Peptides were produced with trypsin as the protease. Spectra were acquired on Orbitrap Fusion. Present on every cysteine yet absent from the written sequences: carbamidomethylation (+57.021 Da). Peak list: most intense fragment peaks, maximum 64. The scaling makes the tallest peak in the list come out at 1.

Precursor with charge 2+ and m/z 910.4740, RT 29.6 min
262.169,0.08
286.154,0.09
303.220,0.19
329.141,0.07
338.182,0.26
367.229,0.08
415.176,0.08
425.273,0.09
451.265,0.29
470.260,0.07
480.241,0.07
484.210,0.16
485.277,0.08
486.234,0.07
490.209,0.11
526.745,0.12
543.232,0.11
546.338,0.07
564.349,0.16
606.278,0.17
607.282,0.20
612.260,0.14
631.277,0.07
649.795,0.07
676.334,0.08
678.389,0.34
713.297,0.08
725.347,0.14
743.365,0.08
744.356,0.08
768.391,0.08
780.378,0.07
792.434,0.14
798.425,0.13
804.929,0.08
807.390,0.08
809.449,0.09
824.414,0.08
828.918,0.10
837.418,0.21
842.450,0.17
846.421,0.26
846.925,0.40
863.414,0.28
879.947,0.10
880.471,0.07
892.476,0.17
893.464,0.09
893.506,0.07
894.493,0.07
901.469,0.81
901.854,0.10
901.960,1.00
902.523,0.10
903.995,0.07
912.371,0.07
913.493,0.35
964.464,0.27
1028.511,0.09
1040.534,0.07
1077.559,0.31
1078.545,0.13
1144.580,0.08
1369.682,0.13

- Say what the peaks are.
  y(8) 1028.511; y(11) +LNN 1369.682; y(13)²⁺ +LL 798.425; b(3) +HSL 338.182; b(4) +L 451.265; b(5) +L 564.349; b(6) +N 678.389; b(7) +N 792.434; b(9) +TF 1040.534; b(14)²⁺ 837.418; y(11)-H2O²⁺ 676.334; b(5)-H2O 546.338; b(14)-NH3²⁺ 828.918; precursor-H2O²⁺ 901.469; precursor-NH3²⁺ 901.960

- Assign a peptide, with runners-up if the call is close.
  - HSLLLNNTFNTFDRK	0.99